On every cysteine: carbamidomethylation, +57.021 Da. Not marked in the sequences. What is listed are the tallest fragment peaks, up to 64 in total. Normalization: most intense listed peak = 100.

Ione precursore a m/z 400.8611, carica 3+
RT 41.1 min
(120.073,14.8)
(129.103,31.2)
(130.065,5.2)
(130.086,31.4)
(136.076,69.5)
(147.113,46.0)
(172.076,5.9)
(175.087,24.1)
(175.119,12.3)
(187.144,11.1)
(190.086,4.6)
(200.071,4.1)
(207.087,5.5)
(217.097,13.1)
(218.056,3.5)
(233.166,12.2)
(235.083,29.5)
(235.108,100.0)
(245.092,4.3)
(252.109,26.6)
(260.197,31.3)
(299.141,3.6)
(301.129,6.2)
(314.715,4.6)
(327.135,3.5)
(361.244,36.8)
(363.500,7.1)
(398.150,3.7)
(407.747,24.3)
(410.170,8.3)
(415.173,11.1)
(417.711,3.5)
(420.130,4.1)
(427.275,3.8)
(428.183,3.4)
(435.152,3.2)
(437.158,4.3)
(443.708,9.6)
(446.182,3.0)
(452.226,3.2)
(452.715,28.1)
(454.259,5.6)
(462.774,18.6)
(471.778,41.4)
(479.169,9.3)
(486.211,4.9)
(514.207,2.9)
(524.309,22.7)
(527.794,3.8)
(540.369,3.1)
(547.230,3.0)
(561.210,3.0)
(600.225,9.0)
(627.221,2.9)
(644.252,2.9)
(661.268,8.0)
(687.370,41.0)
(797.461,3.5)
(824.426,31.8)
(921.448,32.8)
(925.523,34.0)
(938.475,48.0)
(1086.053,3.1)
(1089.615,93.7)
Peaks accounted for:
ion	m/z
y_1 +K	147.113
y_2 +L	260.197
y_3 +T	361.244
y_4 +Y	524.309
y_5 +Y	687.370
y_6 +H	824.426
y_7 +N	938.475
b_4	514.207
y_1-H2O	129.103
y_1-NH3	130.086
y_7-NH3	921.448
b_2-H2O	245.092
a_2	235.108
a_4	486.211
internal-NH	252.109
internal-YY-CO	299.141
internal-HY	301.129
internal-YY	327.135
internal-YYT-H2O	410.170
internal-NHY	415.173
internal-YYT	428.183
imm. Y	136.076
Ranked matches:
#1 DFNHYYTLK (0.99)
PTMs: none
Chemical formula: C57H77N13O16
Error: +0.3 ppm
Explained intensity: 55%
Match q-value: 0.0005
Source protein: Merozoite surface protein 1 (MSP1, Q8I0U8)
Location: 584-592
Residues the ladder does not order: D1-F2

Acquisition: The sample originates from Plasmodium falciparum 3D7. Conditions of this sample: strain: 3D7; material: schizont-stage parasites (saponin-lysed infected erythrocytes); treatment: vehicle (DMSO); time: 11 hours labelling, 34 to 45 hours post-invasion; medium: RPMI 1640 with Albumax II; extract: YnMyr-labelled proteins, neutravidin enriched. Enzymatic digestion was performed using trypsin. These spectra were measured on Q Exactive.